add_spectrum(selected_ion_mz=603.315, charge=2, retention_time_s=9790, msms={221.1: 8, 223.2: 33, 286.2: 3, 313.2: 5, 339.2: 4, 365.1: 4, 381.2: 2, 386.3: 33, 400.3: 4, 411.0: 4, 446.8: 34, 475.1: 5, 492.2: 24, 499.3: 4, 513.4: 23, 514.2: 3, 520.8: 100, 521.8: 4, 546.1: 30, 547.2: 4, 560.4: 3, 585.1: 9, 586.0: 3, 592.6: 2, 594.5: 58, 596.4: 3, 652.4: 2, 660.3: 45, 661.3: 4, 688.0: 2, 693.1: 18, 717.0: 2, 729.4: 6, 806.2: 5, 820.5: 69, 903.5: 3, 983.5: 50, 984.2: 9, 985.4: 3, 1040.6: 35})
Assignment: (+229.16)-GILFC(+57.02)YGF
Certainty: 0.99
Mods: a TMT 6/10/11-plex tag on the N-terminus and carbamidomethylation on C5 | Calculated mass: 1204.6154 Da | Share of listed intensity explained: 63% | Taxon: Paratrimastix pyriformis | Precursor neutral mass: 1204.615 Da
Peaks accounted for:
m/z 223.2: y2
m/z 386.3: y3
m/z 546.1: y4
m/z 693.1: y5
m/z 806.2: y6
m/z 400.3: b2
m/z 513.4: b3
m/z 660.3: b4
m/z 820.5: b5
m/z 983.5: b6
m/z 1040.6: b7
m/z 594.5: prec-18^2
m/z 514.2: b3 iso1
m/z 547.2: y4 iso1
m/z 661.3: b4 iso1

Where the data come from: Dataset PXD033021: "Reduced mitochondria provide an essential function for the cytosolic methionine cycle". Organism(s): Paratrimastix pyriformis. Experimental condition: material: cells; tmt channels: differential centrifugation subcellular fractions (LOPIT). The proteins underwent trypsin digestion. Spectra from Orbitrap Fusion, fragmentation method CID. The fragment scans are low resolution (about ±0.5 m/z).